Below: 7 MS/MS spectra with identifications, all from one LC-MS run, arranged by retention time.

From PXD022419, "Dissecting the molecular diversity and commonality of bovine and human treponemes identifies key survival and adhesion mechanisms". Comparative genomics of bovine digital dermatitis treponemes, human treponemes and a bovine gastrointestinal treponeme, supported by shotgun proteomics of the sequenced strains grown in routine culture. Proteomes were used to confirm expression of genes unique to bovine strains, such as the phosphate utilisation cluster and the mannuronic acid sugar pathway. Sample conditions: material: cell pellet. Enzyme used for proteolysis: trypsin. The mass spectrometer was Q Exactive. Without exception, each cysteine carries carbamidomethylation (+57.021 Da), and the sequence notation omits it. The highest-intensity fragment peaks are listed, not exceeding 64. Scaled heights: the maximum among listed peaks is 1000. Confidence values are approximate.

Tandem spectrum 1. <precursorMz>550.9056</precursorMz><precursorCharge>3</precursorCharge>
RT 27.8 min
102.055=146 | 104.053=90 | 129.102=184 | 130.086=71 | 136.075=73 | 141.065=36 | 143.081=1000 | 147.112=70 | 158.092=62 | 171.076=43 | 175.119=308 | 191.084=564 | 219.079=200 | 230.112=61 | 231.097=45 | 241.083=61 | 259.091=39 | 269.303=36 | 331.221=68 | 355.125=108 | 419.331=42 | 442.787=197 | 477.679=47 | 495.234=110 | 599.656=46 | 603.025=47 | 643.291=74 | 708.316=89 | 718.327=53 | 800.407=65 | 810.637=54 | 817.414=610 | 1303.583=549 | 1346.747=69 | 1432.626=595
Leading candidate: SMEENAGDVEEERR
How sure: high
Mods: none; Precursor mass error: -0.1 ppm; Bonds covered: 6 of 13; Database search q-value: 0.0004
Peaks accounted for: Imm-E = 102.055; Imm-M = 104.053; y1-NH3 = 158.092; y1 = 175.119; a2 = 191.084; b2 = 219.079; EE-CO internal = 231.097; EE-H2O internal = 241.083; EE internal = 259.091; y2 = 331.221; y8^2 = 495.234; y11-H2O^2 = 643.291; y6 = 817.414; y11 = 1303.583; y12 = 1432.626

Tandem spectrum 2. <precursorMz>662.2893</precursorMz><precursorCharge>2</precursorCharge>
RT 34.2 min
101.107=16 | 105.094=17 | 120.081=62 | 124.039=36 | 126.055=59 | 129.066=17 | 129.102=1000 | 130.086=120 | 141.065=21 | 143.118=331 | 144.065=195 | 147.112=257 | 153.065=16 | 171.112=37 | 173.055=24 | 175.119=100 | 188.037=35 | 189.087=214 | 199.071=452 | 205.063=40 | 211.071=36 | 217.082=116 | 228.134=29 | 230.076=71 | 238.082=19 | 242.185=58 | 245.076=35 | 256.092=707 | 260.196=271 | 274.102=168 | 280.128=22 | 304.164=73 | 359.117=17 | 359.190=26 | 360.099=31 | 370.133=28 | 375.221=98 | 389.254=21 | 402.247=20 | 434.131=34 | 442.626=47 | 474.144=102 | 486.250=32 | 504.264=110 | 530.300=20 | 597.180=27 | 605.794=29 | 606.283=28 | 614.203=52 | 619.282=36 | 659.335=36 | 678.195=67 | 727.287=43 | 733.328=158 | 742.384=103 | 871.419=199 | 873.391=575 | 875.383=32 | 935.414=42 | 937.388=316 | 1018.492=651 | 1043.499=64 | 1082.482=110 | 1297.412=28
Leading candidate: DTGIGM(+15.99)NDEDIK
How sure: very high
Mods: oxidation on M6; Precursor mass error: -1.5 ppm; Bonds covered: 8 of 11; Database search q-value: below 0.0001
Peaks accounted for: Imm-K = 101.107; y1-H2O = 129.102; y1-NH3 = 130.086; y1 = 147.112; a2 = 189.087; b2-H2O = 199.071; b2 = 217.082; GIG internal = 228.134; b3-H2O = 256.092; y2 = 260.196; b3 = 274.102; NDE internal = 359.117; DED internal = 360.099; y3 = 375.221; GM(+15.99)ND internal = 434.131; NDED internal = 474.144; y4-H2O = 486.250; y4 = 504.264; y6 = 733.328; y8-CH4SO = 873.391; y8 = 937.388; y10-CH4SO = 1043.499
Likely interfering peptide: IKFEM(+15.99)EQNLR (2+, m/z 662.34): y1 = 175.119; b2 = 242.185; b3 = 389.254; y3 = 402.247; y4 = 530.300; y7 = 935.414; y8 = 1082.482

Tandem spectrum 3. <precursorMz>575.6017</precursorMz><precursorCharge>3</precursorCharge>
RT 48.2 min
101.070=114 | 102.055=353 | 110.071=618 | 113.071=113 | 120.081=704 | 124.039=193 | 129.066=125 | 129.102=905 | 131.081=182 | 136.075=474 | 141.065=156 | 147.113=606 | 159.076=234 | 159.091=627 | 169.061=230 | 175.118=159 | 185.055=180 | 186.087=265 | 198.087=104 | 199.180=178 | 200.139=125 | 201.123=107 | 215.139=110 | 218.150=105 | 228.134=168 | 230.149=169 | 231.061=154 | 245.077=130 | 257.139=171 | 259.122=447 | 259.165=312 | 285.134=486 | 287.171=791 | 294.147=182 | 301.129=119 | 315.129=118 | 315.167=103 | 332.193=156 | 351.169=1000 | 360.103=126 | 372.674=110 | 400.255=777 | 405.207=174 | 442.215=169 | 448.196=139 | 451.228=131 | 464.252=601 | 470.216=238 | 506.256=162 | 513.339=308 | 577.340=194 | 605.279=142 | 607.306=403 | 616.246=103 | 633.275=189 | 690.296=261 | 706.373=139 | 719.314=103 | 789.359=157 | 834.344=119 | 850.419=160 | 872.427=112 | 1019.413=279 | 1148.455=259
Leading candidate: GQFHYGVDDELIGM(+15.99)K
How sure: very high
Mods: oxidation on M14; Precursor mass error: -2.5 ppm; Bonds covered: 11 of 14; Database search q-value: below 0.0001
Peaks accounted for: Imm-Q = 101.070; Imm-E = 102.055; Imm-H = 110.071; Imm-F = 120.081; y1-H2O = 129.102; Imm-Y = 136.075; y1 = 147.113; b2-NH3 = 169.061; b2 = 186.087; y2-CH4SO = 230.149; y3-CH4SO = 287.171; y2 = 294.147; y3 = 351.169; DDE internal = 360.103; y4-CH4SO = 400.255; a4 = 442.215; FHY internal = 448.196; y4 = 464.252; b4 = 470.216; y5-CH4SO = 513.339; y5 = 577.340; a5 = 605.279; b5-NH3 = 616.246; b5 = 633.275; b6 = 690.296; y6 = 706.373; b7 = 789.359; y8-CH4SO = 872.427; b9 = 1019.413; b10 = 1148.455
Likely interfering peptide: ASAENLWTGSVTTSGNK (3+, m/z 574.95): b2 = 159.076; y4 = 405.207; y5 = 506.256; y6 = 607.306; y9 = 850.419

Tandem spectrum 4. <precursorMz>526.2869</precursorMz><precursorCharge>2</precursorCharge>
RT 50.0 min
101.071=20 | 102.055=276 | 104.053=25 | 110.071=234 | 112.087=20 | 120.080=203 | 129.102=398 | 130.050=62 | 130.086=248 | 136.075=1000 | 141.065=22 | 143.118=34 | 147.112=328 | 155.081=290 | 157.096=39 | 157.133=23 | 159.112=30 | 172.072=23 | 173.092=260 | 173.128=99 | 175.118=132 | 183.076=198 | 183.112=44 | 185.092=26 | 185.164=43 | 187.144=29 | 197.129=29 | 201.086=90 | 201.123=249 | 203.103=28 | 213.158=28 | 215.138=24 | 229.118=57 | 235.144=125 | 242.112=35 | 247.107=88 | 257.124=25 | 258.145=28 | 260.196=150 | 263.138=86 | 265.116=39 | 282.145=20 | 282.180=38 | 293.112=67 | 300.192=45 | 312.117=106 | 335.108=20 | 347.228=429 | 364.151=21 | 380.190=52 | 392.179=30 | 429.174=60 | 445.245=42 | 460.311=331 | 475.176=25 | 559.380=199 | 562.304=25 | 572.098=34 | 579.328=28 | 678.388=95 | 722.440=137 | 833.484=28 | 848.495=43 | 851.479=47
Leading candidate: EAEYVISLK
How sure: very high
Mods: none; Precursor mass error: -0.5 ppm; Bonds covered: 7 of 8; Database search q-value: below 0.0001
Peaks accounted for: a1 = 102.055; y1-H2O = 129.102; y1-NH3 = 130.086; Imm-Y = 136.075; y1 = 147.112; a2 = 173.092; IS-CO internal = 173.128; b2-H2O = 183.076; IS-H2O internal = 183.112; VI-CO internal = 185.164; b2 = 201.086; IS internal = 201.123; VI internal = 213.158; YV-CO internal = 235.144; y2 = 260.196; YV internal = 263.138; EY-CO internal = 265.116; VIS-H2O internal = 282.180; EY internal = 293.112; VIS internal = 300.192; b3-H2O = 312.117; y3 = 347.228; AEY internal = 364.151; EYV internal = 392.179; y4 = 460.311; b4-H2O = 475.176; y5 = 559.380; y6 = 722.440; y7 = 851.479

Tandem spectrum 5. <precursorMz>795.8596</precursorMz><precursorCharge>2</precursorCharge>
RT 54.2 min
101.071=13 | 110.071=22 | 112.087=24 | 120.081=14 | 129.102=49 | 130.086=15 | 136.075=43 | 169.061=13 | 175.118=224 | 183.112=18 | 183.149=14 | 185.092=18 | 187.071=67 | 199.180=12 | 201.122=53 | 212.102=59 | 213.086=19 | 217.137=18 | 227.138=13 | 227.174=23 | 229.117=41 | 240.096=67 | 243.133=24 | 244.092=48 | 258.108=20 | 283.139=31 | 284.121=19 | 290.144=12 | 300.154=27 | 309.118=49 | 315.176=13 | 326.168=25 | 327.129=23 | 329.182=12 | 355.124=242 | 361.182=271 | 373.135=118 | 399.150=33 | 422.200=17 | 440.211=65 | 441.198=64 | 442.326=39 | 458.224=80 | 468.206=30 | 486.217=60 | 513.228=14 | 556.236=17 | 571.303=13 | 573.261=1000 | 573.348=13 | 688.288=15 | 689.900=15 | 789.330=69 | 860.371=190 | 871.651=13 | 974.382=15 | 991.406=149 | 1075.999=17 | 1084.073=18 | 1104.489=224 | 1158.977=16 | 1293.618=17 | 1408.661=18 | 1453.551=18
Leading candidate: EGADILMATDPDADR isolated at M+1
How sure: high
Mods: none; Bonds covered: 12 of 14
Peaks accounted for: Imm-R-NH3 = 112.087; b2-H2O = 169.061; y1 = 175.118; DP-CO internal = 185.092; b2 = 187.071; IL-CO internal = 199.180; DI-CO internal = 201.122; DP internal = 213.086; IL internal = 227.174; DI internal = 229.117; b3-H2O = 240.096; GAD internal = 244.092; b3 = 258.108; PDA internal = 284.121; y2 = 290.144; ADI internal = 300.154; b4-H2O = 355.124; y3 = 361.182; b4 = 373.135; DPDA internal = 399.150; a5 = 458.224; b5-H2O = 468.206; b5 = 486.217; y5-NH3 = 556.236; y5 = 573.261; y6 = 688.288; y7 = 789.330; y8 = 860.371; y9-NH3 = 974.382; y9 = 991.406; y10 = 1104.489

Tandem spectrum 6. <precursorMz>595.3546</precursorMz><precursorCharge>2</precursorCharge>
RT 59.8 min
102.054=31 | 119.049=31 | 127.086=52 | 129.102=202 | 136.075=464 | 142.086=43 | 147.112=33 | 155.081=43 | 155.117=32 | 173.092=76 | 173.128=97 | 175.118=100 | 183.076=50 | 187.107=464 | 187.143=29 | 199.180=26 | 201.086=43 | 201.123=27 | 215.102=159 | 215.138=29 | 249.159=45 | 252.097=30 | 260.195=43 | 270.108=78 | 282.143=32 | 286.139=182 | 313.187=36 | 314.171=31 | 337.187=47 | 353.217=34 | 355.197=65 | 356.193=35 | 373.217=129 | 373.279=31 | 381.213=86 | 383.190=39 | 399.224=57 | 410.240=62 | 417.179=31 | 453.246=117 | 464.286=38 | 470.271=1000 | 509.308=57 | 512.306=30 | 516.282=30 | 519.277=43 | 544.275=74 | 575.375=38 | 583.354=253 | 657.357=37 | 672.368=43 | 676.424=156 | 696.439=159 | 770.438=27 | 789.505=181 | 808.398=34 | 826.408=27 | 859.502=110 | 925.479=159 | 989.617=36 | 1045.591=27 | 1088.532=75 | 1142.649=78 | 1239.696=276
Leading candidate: EASILTTTLLK
How sure: high
Mods: none; Precursor mass error: -1.6 ppm; Bonds covered: 7 of 10; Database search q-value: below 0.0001
Peaks accounted for: a1 = 102.054; y1-H2O = 129.102; y1 = 147.112; a2 = 173.092; b2-H2O = 183.076; b2 = 201.086; y2 = 260.195; b3-H2O = 270.108; y3 = 373.279; b4-H2O = 383.190; y5 = 575.375; y6 = 676.424; y7 = 789.505; y9 = 989.617

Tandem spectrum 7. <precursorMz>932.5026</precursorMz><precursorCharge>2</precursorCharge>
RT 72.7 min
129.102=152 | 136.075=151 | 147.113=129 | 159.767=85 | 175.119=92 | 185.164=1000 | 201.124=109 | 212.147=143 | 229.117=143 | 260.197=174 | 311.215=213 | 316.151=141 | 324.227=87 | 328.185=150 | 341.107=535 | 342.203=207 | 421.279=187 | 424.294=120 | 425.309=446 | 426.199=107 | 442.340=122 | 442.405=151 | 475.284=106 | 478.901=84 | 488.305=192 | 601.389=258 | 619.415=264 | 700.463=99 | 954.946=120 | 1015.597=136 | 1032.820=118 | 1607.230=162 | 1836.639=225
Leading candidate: VIDSSSM(+15.99)LSEVVLLDLK
How sure: high
Mods: oxidation on M7; Precursor mass error: -0.2 ppm; Bonds covered: 7 of 16; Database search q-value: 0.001
Peaks accounted for: y1-H2O = 129.102; y1 = 147.113; a2 = 185.164; y2 = 260.197; IDS internal = 316.151; b3 = 328.185; LLD internal = 342.203; VVLL internal = 425.309; y4 = 488.305; y5 = 601.389; y6 = 700.463; y9 = 1015.597